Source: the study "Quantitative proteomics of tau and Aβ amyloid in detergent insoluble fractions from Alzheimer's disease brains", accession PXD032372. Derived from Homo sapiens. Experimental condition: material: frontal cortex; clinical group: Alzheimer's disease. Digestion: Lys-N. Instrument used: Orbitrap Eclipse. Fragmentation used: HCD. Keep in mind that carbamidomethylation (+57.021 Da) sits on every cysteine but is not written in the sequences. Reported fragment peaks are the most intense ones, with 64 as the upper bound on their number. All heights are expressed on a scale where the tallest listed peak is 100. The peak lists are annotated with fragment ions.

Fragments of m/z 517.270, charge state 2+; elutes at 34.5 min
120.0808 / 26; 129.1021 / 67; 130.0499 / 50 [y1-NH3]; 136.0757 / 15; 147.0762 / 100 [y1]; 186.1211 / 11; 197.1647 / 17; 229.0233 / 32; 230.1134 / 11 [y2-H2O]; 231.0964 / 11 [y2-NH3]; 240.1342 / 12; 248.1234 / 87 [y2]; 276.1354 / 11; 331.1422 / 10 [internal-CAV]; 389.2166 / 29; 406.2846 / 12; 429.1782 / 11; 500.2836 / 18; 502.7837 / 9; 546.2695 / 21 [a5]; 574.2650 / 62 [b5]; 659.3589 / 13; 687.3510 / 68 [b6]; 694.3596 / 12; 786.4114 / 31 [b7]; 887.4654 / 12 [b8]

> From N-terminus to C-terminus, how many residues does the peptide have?
It has 9 residues.

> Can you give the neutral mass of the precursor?
1032.525 Da, found by subtracting 1.00728 from the m/z and multiplying the difference by 2.

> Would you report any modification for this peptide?
No, nothing to report.

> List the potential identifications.
1. KDCAVIVTQ (99%)

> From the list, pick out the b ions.
b5, b6, b7 and b8.

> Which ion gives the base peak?
m/z 147.0762 is assigned as y1, that is, the last residue (Q), charge 1+.